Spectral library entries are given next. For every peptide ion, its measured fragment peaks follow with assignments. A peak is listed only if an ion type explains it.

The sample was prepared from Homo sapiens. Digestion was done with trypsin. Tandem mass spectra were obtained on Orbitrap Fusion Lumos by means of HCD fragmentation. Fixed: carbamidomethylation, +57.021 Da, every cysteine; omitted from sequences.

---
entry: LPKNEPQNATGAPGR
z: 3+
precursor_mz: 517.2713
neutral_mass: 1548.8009
mz_array: [175.12,183.15,329.19,457.25,461.24,479.58,488.25,496.76,558.30,629.34,670.34,718.86,743.38,807.44,904.47]
intensity_array: [0.71,0.15,0.38,0.90,0.19,0.15,0.14,0.18,1.00,0.35,0.29,0.53,0.40,0.19,0.15]
annotation: ["y1","a2","y3","y5","b8²⁺","y14³⁺","b9-NH3²⁺","b9²⁺","y6","y7","y13²⁺","y14²⁺","y8","b7","b8-NH3"]
Probability correct: 0.99

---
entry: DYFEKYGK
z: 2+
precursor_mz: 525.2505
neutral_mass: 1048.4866
mz_array: [120.08,129.10,130.09,136.08,147.11,186.12,204.13,240.14,251.10,258.15,261.09,277.12,279.10,367.20,386.21,405.21,426.16,467.74,495.29,568.27,606.33,624.33,753.39,771.40]
intensity_array: [0.27,0.46,0.10,0.22,0.17,0.03,0.08,0.05,1.00,0.04,0.03,0.03,0.20,0.16,0.15,0.05,0.03,0.13,0.14,0.03,0.07,0.21,0.04,0.57]
annotation: ["F immonium","y1-H2O","y1-NH3","Y immonium","y1","y2-H2O","y2","internal EK-H2O","a2","internal EK","b2-H2O","internal FE","b2","y3","y6²⁺","internal FEK","b3","y7²⁺","y4","internal YFEK","y5-H2O","y5","y6-H2O","y6"]
Probability correct: 0.99

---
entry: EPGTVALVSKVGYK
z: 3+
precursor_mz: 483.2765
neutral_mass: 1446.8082
mz_array: [129.10,130.09,136.08,147.11,209.09,240.13,258.15,329.18,367.16,390.73,447.27,466.27,532.33,594.36,602.36,611.37,650.36,681.39,780.46,893.54,964.59]
intensity_array: [1.00,0.26,0.53,0.38,0.55,0.21,0.09,0.07,0.16,0.10,0.21,0.08,0.21,0.07,0.16,0.25,0.07,0.54,0.39,0.19,0.13]
annotation: ["y1-H2O","y1-NH3","Y immonium","y1","b2-H2O","internal GTV-H2O","internal GTV","internal GTVA","b4-H2O","y7²⁺","y8²⁺","y4","y10²⁺","y5","y12-H2O²⁺","y12²⁺","b7-H2O","y6","y7","y8","y9"]
Probability correct: 0.99

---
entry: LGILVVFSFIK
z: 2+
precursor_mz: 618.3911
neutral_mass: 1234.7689
mz_array: [120.08,129.10,143.12,147.11,171.11,260.20,284.20,397.28,494.30,641.37,740.43,839.50,952.59]
intensity_array: [0.68,0.26,0.20,0.26,0.26,0.13,0.72,0.13,0.16,0.30,0.73,1.00,0.77]
annotation: ["F immonium","y1-H2O","a2","y1","b2","y2","b3","b4","y4","y5","y6","y7","y8"]
Probability correct: 0.99

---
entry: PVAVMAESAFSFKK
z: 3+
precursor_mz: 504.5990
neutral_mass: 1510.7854
mz_array: [120.08,129.10,130.09,147.11,169.13,197.13,268.17,275.21,367.23,498.28,509.31,569.31,656.37,658.34,699.36,727.41,814.44,943.49,1014.52,1145.57]
intensity_array: [0.82,1.00,0.26,0.42,0.22,0.18,0.07,0.07,0.12,0.19,0.11,0.16,0.21,0.15,0.08,0.12,0.18,0.07,0.08,0.08]
annotation: ["F immonium","y1-H2O","y1-NH3","y1","a2","b2","b3","y2","b4","b5","y4","b6","y5","y12²⁺","y13-NH3²⁺","y6","y7","y8","y9","y10"]
Probability correct: 0.99